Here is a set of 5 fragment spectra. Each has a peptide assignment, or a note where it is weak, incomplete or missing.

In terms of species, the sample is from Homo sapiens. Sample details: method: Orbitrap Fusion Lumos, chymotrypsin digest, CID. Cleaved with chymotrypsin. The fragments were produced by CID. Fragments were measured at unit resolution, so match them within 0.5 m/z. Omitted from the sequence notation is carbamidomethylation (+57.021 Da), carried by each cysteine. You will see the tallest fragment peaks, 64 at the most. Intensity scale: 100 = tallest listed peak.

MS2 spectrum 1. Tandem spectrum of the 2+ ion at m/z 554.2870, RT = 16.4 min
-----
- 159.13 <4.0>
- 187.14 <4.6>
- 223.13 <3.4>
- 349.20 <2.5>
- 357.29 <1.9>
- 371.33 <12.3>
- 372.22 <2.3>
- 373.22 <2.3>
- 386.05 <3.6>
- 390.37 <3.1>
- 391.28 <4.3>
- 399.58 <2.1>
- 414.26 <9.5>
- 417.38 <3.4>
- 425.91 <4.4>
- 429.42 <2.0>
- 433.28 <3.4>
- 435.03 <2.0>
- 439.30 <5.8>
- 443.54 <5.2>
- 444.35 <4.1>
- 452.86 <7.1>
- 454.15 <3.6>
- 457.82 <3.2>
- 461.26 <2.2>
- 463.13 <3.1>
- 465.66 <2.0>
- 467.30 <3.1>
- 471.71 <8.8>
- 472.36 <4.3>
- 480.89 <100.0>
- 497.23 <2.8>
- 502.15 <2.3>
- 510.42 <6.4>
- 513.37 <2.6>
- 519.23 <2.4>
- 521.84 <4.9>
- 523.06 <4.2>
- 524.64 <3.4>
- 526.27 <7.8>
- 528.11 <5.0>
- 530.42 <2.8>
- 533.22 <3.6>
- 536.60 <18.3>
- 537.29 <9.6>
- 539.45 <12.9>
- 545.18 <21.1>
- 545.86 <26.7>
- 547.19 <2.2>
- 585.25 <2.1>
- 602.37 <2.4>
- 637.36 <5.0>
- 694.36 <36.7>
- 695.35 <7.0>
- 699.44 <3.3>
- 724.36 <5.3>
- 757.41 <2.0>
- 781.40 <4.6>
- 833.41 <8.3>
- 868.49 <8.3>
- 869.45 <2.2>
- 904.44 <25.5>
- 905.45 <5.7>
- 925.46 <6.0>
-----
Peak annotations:
223.13,y2 +GF
637.36,y7
694.36,y8 +G
187.14,b2 +SV
414.26,b4 +AR
585.25,b7 +GGG
371.33,b8 2+ +R
471.71,b11 2+ +GSG
349.20,y4-H2O
833.41,y9-NH3
904.44,y10-NH3
724.36,b8-NH3
781.40,b9-NH3
868.49,b10-NH3
925.46,b11-NH3
159.13,a2
545.18,precursor-H2O 2+
695.35,y8 iso1
869.45,b10-NH3 iso1
905.45,y10-NH3 iso1
Assignment: SVARGGGRGSGF (prob. 0.99)

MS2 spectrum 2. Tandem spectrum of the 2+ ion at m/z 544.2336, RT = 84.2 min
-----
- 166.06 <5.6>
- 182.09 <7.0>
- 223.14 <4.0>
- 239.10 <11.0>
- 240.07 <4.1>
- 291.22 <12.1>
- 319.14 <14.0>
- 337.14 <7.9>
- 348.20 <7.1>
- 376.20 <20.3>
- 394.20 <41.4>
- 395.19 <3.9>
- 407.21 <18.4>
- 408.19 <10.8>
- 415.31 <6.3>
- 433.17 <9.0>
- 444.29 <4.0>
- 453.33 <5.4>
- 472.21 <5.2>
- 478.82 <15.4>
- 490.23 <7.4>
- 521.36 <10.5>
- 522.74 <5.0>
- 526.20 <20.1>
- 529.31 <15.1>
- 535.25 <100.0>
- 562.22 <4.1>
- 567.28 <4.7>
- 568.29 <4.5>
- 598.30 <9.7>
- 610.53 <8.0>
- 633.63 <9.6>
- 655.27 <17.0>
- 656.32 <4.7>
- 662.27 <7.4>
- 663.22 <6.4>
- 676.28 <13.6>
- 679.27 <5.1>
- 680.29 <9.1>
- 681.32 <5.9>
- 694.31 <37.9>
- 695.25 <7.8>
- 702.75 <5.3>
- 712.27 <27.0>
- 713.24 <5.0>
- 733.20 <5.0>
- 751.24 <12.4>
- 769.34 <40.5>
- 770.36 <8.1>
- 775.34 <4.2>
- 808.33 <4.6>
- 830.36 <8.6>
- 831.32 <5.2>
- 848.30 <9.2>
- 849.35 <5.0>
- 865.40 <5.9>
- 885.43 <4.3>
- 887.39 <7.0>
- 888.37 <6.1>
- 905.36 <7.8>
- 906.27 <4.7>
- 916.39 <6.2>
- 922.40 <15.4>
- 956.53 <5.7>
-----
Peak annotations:
166.06,y1 +F
223.14,y2 +G
337.14,y4 +GG
394.20,y5 +G
598.30,y7 +GF
655.27,y8 +G
712.27,y9 +G
769.34,y10 +G
916.39,y11 +F
319.14,b4
376.20,b5 +G
433.17,b6 +G
490.23,b7 +G
694.31,b9 +GF
751.24,b10 +G
808.33,b11 +G
865.40,b12 +G
922.40,b13 +G
415.31,b6-H2O
472.21,b7-H2O
529.31,b8-H2O
676.28,b9-H2O
291.22,a4
348.20,a5
535.25,precursor-H2O 2+
395.19,y5 iso1
656.32,y8 iso1
695.25,b9 iso1
713.24,y9 iso1
770.36,y10 iso1
Assignment: GGGFGGGGFGGGGF (prob. 0.70) or GGGFGGGGFGGGFG (prob. 0.20) or GGGGFGGGFGGGFG (prob. 0.10)
The evidence is split between these peptides.

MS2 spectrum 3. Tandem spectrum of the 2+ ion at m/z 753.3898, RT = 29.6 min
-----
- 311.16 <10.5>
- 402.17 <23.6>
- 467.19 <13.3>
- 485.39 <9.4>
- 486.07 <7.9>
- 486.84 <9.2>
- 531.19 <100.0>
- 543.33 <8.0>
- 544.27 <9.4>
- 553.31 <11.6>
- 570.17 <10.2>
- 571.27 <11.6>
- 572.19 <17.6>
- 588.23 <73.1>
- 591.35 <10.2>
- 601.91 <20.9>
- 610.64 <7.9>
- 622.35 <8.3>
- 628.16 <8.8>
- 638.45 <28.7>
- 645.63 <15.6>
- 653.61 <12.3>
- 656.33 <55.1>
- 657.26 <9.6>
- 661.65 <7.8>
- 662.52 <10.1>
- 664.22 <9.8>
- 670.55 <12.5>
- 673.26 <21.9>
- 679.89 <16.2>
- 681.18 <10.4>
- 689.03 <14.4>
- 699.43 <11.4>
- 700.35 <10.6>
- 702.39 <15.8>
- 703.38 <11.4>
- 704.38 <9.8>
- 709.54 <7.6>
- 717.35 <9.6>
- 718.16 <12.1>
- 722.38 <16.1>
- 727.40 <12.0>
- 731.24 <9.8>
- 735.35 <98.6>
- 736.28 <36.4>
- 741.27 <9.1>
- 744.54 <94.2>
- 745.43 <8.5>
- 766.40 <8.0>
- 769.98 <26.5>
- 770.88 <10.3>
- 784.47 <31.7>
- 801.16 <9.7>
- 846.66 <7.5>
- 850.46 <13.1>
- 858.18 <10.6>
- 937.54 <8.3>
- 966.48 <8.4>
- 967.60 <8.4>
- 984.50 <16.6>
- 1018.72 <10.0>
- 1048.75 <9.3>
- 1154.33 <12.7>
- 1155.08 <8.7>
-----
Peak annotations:
722.38,y6
850.46,y7 +K
610.64,y10 2+ +EQI
689.03,y11 2+ +R
543.33,b4
656.33,b5 +I
784.47,b6 +K
984.50,b8 +SL
766.40,b6-H2O
966.48,b8-H2O
967.60,b8-NH3
744.54,precursor-H2O 2+
657.26,b5 iso1
Assignment: EREQIKSLNNQF (prob. 0.99)

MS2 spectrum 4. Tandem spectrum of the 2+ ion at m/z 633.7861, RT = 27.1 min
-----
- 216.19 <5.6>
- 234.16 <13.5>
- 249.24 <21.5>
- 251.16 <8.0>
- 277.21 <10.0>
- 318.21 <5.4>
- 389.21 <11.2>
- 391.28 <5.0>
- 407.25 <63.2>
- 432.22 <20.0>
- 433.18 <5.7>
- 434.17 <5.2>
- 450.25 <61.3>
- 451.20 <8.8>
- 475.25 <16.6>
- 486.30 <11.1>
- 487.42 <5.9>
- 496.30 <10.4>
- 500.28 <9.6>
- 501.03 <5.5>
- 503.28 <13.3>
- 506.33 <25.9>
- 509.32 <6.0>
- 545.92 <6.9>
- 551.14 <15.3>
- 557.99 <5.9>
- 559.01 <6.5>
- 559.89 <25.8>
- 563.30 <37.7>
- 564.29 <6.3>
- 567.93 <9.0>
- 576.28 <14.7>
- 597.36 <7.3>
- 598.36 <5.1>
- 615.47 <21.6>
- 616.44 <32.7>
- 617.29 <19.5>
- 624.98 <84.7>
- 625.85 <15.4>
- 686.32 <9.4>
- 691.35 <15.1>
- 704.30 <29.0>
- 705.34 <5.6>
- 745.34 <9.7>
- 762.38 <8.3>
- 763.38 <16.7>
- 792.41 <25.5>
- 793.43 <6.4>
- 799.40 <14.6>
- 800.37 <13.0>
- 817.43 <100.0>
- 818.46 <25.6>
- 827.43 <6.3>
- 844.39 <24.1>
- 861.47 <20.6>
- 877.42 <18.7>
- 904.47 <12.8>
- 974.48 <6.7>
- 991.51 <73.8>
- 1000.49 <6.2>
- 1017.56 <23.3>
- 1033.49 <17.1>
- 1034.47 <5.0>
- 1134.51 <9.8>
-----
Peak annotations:
234.16,y2 +TN
450.25,y4 +SE
563.30,y5 +I
691.35,y6 +Q
792.41,y7 +T
475.25,b4
576.28,b5 +T
704.30,b6 +Q
817.43,b7 +I
904.47,b8 +S
1033.49,b9 +E
1134.51,b10 +T
432.22,y4-H2O
686.32,b6-H2O
799.40,b7-H2O
624.98,precursor-H2O 2+
451.20,y4 iso1
564.29,y5 iso1
705.34,b6 iso1
793.43,y7 iso1
818.46,b7 iso1
Assignment: SQMQTQISETN (prob. 0.99)

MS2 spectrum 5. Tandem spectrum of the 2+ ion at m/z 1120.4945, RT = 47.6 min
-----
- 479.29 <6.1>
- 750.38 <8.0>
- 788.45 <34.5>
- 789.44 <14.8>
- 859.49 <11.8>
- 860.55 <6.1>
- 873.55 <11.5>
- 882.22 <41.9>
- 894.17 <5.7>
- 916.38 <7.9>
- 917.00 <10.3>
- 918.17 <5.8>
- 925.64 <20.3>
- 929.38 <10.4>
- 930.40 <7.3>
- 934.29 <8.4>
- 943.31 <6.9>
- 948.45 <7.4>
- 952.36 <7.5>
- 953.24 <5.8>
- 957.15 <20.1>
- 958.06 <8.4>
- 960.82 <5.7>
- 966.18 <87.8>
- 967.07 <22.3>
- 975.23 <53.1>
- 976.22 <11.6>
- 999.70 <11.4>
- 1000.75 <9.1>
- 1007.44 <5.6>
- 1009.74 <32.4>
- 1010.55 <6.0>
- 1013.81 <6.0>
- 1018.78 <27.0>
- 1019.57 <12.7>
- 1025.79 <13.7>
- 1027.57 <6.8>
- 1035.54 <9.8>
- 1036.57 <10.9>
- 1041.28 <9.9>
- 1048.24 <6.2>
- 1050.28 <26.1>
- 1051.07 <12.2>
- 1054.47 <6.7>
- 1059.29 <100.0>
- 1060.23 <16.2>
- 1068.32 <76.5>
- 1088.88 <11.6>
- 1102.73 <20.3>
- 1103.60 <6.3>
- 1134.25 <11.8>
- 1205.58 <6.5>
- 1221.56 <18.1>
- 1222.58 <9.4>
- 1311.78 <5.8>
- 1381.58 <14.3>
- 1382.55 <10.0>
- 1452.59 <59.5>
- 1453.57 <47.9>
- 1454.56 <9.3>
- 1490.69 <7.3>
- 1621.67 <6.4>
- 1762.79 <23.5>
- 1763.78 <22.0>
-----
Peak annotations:
788.45,y8
859.49,y9 +A
1019.57,y10 +C
1205.58,y12 +GE
999.70,y19 2+
948.45,b8
1035.54,b9 +S
1221.56,b11 +GE
1381.58,b12 +C
1452.59,b13 +A
1762.79,b16 +PNV
882.22,b16 2+
925.64,b17 2+ +S
975.23,b18 2+ +V
1068.32,b20 2+ +SV
1007.44,a9
789.44,y8 iso1
860.55,y9 iso1
1222.58,b11 iso1
1382.55,b12 iso1
1453.57,b13 iso1
1763.78,b16 iso1
Assignment: LEGEESRM[Oxidation]SGECAPNVSVSVS (prob. 0.99)